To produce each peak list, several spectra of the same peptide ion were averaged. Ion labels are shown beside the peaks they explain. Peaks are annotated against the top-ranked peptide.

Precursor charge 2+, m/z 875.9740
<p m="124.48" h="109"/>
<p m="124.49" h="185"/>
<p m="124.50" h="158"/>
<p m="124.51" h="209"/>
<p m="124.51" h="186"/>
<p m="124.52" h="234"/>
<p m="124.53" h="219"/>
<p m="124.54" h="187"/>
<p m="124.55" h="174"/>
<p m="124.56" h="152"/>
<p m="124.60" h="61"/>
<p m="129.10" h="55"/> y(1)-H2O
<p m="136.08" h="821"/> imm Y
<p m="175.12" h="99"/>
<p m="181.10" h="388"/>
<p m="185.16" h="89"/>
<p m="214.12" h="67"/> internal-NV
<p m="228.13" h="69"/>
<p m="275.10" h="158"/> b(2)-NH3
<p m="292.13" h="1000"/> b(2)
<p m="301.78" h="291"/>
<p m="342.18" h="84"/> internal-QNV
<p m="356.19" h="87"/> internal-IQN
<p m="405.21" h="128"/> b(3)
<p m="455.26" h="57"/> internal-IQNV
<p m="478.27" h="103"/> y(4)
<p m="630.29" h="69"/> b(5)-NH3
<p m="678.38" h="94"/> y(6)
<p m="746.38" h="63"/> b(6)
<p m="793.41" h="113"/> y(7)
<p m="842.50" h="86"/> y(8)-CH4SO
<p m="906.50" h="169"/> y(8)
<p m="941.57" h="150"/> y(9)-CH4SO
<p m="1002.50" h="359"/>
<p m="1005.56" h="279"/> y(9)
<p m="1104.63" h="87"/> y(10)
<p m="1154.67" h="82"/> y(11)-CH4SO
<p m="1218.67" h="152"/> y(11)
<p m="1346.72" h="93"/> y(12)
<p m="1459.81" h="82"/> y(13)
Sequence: YQIQNVVLDTVM(ox)LAK
Match confidence: 99%
Alternative assignments: none
PTMs: oxidation on M12
Intensity explained: 56%

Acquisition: The sample was obtained from Escherichia coli. Note that fragmentation was by HCD.